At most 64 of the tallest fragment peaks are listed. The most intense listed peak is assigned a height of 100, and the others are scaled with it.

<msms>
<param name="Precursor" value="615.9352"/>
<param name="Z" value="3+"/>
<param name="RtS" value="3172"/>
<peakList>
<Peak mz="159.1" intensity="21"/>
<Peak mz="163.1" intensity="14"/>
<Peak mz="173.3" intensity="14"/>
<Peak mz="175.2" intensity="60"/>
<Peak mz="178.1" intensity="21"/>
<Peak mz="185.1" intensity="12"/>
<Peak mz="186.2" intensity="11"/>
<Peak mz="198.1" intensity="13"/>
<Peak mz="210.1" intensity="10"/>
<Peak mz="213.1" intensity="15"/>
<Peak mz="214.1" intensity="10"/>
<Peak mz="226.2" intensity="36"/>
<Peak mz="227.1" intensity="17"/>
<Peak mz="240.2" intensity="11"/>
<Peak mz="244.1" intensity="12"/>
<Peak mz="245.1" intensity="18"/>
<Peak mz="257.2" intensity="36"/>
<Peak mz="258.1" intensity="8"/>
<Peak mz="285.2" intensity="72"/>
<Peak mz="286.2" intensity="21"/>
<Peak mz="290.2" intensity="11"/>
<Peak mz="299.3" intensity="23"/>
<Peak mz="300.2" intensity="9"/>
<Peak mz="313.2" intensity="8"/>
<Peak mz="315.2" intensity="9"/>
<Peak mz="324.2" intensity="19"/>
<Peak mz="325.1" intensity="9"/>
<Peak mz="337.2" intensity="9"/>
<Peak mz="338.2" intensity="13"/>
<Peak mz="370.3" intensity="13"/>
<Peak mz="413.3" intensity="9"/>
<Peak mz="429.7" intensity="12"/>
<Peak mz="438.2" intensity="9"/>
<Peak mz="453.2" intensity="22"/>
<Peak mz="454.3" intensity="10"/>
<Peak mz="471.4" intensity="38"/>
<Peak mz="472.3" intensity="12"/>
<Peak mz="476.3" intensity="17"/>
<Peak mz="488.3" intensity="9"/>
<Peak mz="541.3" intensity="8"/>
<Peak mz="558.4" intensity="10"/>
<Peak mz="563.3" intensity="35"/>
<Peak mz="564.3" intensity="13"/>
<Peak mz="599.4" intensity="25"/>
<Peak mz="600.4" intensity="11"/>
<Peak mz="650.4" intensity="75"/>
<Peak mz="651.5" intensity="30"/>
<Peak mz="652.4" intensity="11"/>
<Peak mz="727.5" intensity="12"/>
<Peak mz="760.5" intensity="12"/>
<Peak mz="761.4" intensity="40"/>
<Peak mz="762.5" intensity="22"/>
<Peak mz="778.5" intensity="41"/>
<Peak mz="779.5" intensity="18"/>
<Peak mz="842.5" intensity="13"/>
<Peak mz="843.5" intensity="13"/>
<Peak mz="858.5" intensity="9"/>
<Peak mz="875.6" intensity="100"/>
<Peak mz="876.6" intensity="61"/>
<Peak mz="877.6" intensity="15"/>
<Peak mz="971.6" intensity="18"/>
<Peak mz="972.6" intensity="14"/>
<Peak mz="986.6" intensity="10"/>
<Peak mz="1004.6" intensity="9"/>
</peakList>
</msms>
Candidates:
  HFWQQDEPQSSWDR, confident, 99%
Chemical formula: C82H108N24O26 | Explained intensity: 61% | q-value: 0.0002 | Order taken from the database: H1-F2
Explained peaks: Imm-W (159.1) | y1 (175.2) | a2 (257.2) | b2 (285.2) | y2 (290.2) | y7++ (438.2) | b3 (471.4) | b3 13C (472.3) | y3 (476.3) | y4 (563.3) | y4 13C (564.3) | b4 (599.4) | b4 13C (600.4) | y5 (650.4) | y5 13C (651.5) | b5 (727.5) | y6-H2O (760.5) | y6-NH3 (761.4) | y6-NH3 13C (762.5) | y6 (778.5) | y6 13C (779.5) | b6 (842.5) | y7-NH3 (858.5) | y7 (875.6) | y7 13C (876.6) | y8 (1004.6)

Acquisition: Protease for the digest: trypsin. The experiment used HCD for fragmentation. The fragment scans are low resolution (about ±0.5 m/z).